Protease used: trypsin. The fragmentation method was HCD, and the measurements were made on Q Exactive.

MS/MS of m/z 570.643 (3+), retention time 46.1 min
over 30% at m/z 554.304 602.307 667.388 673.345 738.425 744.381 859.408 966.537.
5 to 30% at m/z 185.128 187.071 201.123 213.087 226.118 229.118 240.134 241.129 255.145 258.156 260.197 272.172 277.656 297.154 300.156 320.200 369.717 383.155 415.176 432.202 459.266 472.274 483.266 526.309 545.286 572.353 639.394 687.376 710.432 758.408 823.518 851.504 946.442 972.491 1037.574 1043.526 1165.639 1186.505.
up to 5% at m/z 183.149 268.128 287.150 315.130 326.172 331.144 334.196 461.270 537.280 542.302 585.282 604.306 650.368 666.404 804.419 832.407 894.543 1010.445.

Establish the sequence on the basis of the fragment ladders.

Charge 3+ and m/z 570.643 put the neutral mass of the precursor at 1708.907 Da.

The y series goes from the C-terminus, and its starting value is water plus a proton (19.018):
y2 272.172: +253.154 = maybe P + R; order not shown
y3 432.202: +160.030 = C(+57.02)
y4 545.286: +113.084 = L/I
y5 602.307: +57.021 = G
y6 673.345: +71.038 = A
y7 744.381: +71.036 = A
y8 859.408: +115.027 = D
y9 972.491: +113.083 = L/I
y10 1043.526: +71.035 = A
From the last y ion up to MH+: 666.39 = an unassigned stretch

The b ions, taken from the N-terminus, build up from a proton (1.007):
b2 258.156: +257.149 = maybe E + K, or R + T; order not shown
b4 483.266: +225.110 = maybe P + Q; order not shown
b5 554.304: +71.038 = A
b6 667.388: +113.084 = L/I
b7 738.425: +71.037 = A
b8 851.504: +113.079 = L/I
b9 966.537: +115.033 = D
b10 1037.574: +71.037 = A
b? 1165.639: +128.065 = maybe Q, or A + G; order not shown

These steps get as far as <gap 257.149><gap 225.110>ALALDAAGLC[Carbamidomethyl]<gap 253.154>, leaving the gaps open. Mass does not tell L from I, so L stands for either.

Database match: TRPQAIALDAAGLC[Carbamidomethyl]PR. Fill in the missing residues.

257.149 Da is TR, whose residues add up to 257.149.
225.110 Da is PQ, whose residues add up to 225.111.
253.154 Da is PR, whose residues add up to 253.154.
Calculated mass 1708.904 Da; observed 1708.907 Da.

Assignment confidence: 99%
Fragment matches:
internal-AI: 185.128
internal-DA: 187.071
internal-LD-CO: 201.123
internal-PQ: 226.118
internal-LD: 229.118
b2-NH3+: 241.129
y2-NH3+: 255.145
b2+: 258.156
y2+: 272.172
b5++: 277.656
internal-PQA: 297.154
internal-ALD: 300.156
internal-DAAG: 315.130
internal-GLC[Carbamidomethyl]: 331.144
b6++: 334.196
b7++: 369.717
y3-NH3+: 415.176
y3+: 432.202
b4+: 483.266
a5+: 526.309
b5-NH3+: 537.280
y4+: 545.286
b5+: 554.304
y5-NH3+: 585.282
y5+: 602.307
a6+: 639.394
b6-NH3+: 650.368
b6+: 667.388
y6+: 673.345
a7+: 710.432
b7+: 738.425
y7+: 744.381
a8+: 823.518
b8+: 851.504
y8+: 859.408
b9+: 966.537
y9+: 972.491
b10+: 1037.574
y10+: 1043.526
b12+: 1165.639